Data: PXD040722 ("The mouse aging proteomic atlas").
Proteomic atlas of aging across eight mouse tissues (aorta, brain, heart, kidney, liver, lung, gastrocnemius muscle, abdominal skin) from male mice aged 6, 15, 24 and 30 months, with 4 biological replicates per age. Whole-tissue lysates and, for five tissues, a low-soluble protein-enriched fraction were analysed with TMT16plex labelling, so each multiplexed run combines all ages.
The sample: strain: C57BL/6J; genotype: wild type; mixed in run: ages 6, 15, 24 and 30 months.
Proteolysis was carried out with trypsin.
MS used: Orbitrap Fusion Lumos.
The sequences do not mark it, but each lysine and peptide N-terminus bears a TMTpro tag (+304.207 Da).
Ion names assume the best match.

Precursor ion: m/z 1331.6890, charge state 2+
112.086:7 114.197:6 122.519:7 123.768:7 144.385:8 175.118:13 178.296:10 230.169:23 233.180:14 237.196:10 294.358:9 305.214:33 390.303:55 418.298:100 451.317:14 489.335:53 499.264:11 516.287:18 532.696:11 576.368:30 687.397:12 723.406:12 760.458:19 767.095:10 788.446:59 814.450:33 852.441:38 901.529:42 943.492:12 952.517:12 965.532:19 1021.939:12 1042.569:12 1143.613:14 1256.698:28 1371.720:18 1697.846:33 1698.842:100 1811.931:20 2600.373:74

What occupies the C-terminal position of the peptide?
Residue: arginine (R).

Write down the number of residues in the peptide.
Number of residues: 22.

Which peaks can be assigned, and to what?
112.086 -> imm(R-17), 175.118 -> y1, 305.214 -> tag ion, 390.303 -> a1, 418.298 -> b1, 489.335 -> b2, 499.264 -> y5-17, 516.287 -> y5, 576.368 -> b3, 723.406 -> b4, 788.446 -> b5-64, 814.450 -> y8, 852.441 -> b5, 901.529 -> b6-64, 943.492 -> y9, 965.532 -> b6, 1042.569 -> y10, 1143.613 -> y11, 1256.698 -> y12, 1371.720 -> y13, 1697.846 -> y16

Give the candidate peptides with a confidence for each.
IASM[Oxidation]EIPNDDITVEQAVGLGNR, 99%